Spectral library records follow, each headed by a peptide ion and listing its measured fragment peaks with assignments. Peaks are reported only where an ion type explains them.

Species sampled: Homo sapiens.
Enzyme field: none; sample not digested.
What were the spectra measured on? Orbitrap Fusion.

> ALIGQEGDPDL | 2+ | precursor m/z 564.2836
m/z=84.045 | I=5 | ann=Imm-E-H2O
m/z=86.097 | I=100 | ann=Imm-L/I
m/z=101.071 | I=7 | ann=Imm-Q
m/z=102.055 | I=5 | ann=Imm-E
m/z=132.103 | I=24 | ann=y(1)
m/z=157.135 | I=10 | ann=a(2)
m/z=185.130 | I=14 | ann=b(2)
m/z=229.119 | I=7 | ann=y(2)-H2O
m/z=247.130 | I=5 | ann=y(2)
m/z=298.214 | I=6 | ann=b(3)
m/z=344.185 | I=29 | ann=y(3)
m/z=483.296 | I=8 | ann=b(5)
m/z=555.281 | I=4 | ann=precursor-H2O++
m/z=612.333 | I=6 | ann=b(6)
m/z=645.277 | I=12 | ann=y(6)
m/z=766.369 | I=8 | ann=b(8)-H2O
m/z=784.390 | I=40 | ann=b(8)
m/z=830.357 | I=10 | ann=y(8)
m/z=996.472 | I=37 | ann=b(10)
Conf.: 99%

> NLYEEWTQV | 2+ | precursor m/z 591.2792
m/z=86.096 | I=33 | ann=Imm-L/I
m/z=101.071 | I=20 | ann=Imm-Q
m/z=118.086 | I=38 | ann=y(1)
m/z=136.076 | I=34 | ann=Imm-Y
m/z=159.092 | I=24 | ann=Imm-W
m/z=200.139 | I=78 | ann=a(2)
m/z=228.134 | I=82 | ann=b(2)
m/z=230.114 | I=28 | ann=int TQ
m/z=246.145 | I=34 | ann=y(2)
m/z=259.092 | I=7 | ann=int EE
m/z=265.119 | I=10 | ann=int YE-CO
m/z=293.114 | I=21 | ann=int YE
m/z=330.167 | I=14 | ann=y(3)-NH3
m/z=347.193 | I=25 | ann=y(3)
m/z=391.199 | I=33 | ann=b(3)
m/z=422.157 | I=21 | ann=int YEE
m/z=520.241 | I=14 | ann=b(4)
m/z=533.273 | I=14 | ann=y(4)
m/z=649.285 | I=47 | ann=b(5)
m/z=662.316 | I=8 | ann=y(5)
m/z=807.363 | I=18 | ann=a(6)
m/z=818.335 | I=12 | ann=b(6)-NH3
m/z=835.363 | I=84 | ann=b(6)
m/z=918.401 | I=60 | ann=b(7)-H2O
m/z=919.389 | I=25 | ann=b(7)-NH3
m/z=936.411 | I=100 | ann=b(7)
m/z=954.420 | I=38 | ann=y(7)
m/z=1046.461 | I=82 | ann=b(8)-H2O
m/z=1047.448 | I=9 | ann=b(8)-NH3
m/z=1064.468 | I=77 | ann=b(8)
Conf.: 99%

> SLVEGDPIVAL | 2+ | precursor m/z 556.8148
m/z=86.097 | I=26 | ann=Imm-L/I
m/z=132.103 | I=20 | ann=y(1)
m/z=143.119 | I=2 | ann=int VA-CO
m/z=171.115 | I=5 | ann=int VA
m/z=173.130 | I=13 | ann=a(2)
m/z=183.151 | I=8 | ann=int PI-CO
m/z=185.094 | I=3 | ann=int DP-CO
m/z=201.126 | I=15 | ann=b(2)
m/z=203.141 | I=32 | ann=y(2)
m/z=211.147 | I=7 | ann=int PI
m/z=213.089 | I=8 | ann=int DP
m/z=229.120 | I=3 | ann=int VE
m/z=300.195 | I=7 | ann=b(3)
m/z=302.211 | I=6 | ann=y(3)
m/z=310.216 | I=3 | ann=int PIV
m/z=326.173 | I=2 | ann=int DPI
m/z=401.171 | I=5 | ann=int VEGD
m/z=429.240 | I=4 | ann=b(4)
m/z=512.351 | I=4 | ann=y(5)
m/z=547.812 | I=4 | ann=precursor-H2O++
m/z=583.277 | I=3 | ann=b(6)-H2O
m/z=601.291 | I=11 | ann=b(6)
m/z=680.330 | I=2 | ann=b(7)-H2O
m/z=698.345 | I=3 | ann=b(7)
m/z=793.418 | I=4 | ann=b(8)-H2O
m/z=811.429 | I=46 | ann=b(8)
m/z=892.486 | I=4 | ann=b(9)-H2O
m/z=910.499 | I=100 | ann=b(9)
m/z=981.530 | I=62 | ann=b(10)
Conf.: 99%

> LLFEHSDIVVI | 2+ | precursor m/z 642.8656
m/z=110.069 | I=2 | ann=Imm-H
m/z=120.081 | I=1 | ann=Imm-F
m/z=132.102 | I=4 | ann=y(1)
m/z=199.144 | I=1 | ann=int VV
m/z=199.180 | I=2 | ann=a(2)
m/z=225.098 | I=1 | ann=int HS
m/z=227.175 | I=2 | ann=b(2)
m/z=231.170 | I=16 | ann=y(2)
m/z=322.114 | I=1 | ann=int HSD-H2O
m/z=330.238 | I=1 | ann=y(3)
m/z=340.125 | I=4 | ann=int HSD
m/z=414.177 | I=2 | ann=int FEH
m/z=453.209 | I=1 | ann=int HSDI
m/z=469.168 | I=2 | ann=int EHSD
m/z=612.351 | I=2 | ann=a(5)
m/z=640.346 | I=4 | ann=b(5)
m/z=727.378 | I=3 | ann=b(6)
m/z=824.393 | I=3 | ann=b(7)-H2O
m/z=842.403 | I=24 | ann=b(7)
m/z=927.489 | I=6 | ann=a(8)
m/z=937.473 | I=1 | ann=b(8)-H2O
m/z=955.487 | I=43 | ann=b(8)
m/z=1026.559 | I=6 | ann=a(9)
m/z=1036.544 | I=2 | ann=b(9)-H2O
m/z=1040.540 | I=8 | ann=y(9)-H2O
m/z=1054.555 | I=100 | ann=b(9)
m/z=1125.630 | I=2 | ann=a(10)
m/z=1153.624 | I=82 | ann=b(10)
m/z=1284.720 | I=55 | ann=precursor
Conf.: 99%

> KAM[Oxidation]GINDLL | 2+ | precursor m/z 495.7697
m/z=84.080 | I=8 | ann=Imm-K-NH3
m/z=86.096 | I=83 | ann=Imm-L/I
m/z=87.055 | I=2 | ann=Imm-N
m/z=88.039 | I=3 | ann=Imm-D
m/z=132.102 | I=39 | ann=y(1)
m/z=230.077 | I=2 | ann=int ND
m/z=245.186 | I=2 | ann=y(2)
m/z=318.148 | I=2 | ann=int M[Oxidation]GI
m/z=343.161 | I=2 | ann=int IND
m/z=347.176 | I=3 | ann=b(3)
m/z=400.183 | I=2 | ann=int GIND
m/z=404.196 | I=3 | ann=b(4)
m/z=453.281 | I=2 | ann=b(5)-CH4SO
m/z=517.281 | I=7 | ann=b(5)
m/z=631.325 | I=6 | ann=b(6)
m/z=682.351 | I=14 | ann=b(7)-CH4SO
m/z=729.325 | I=3 | ann=b(7)-NH3
m/z=746.351 | I=100 | ann=b(7)
m/z=795.438 | I=3 | ann=b(8)-CH4SO
m/z=831.440 | I=19 | ann=a(8)
m/z=859.431 | I=78 | ann=b(8)
m/z=990.529 | I=22 | ann=precursor
Conf.: 99%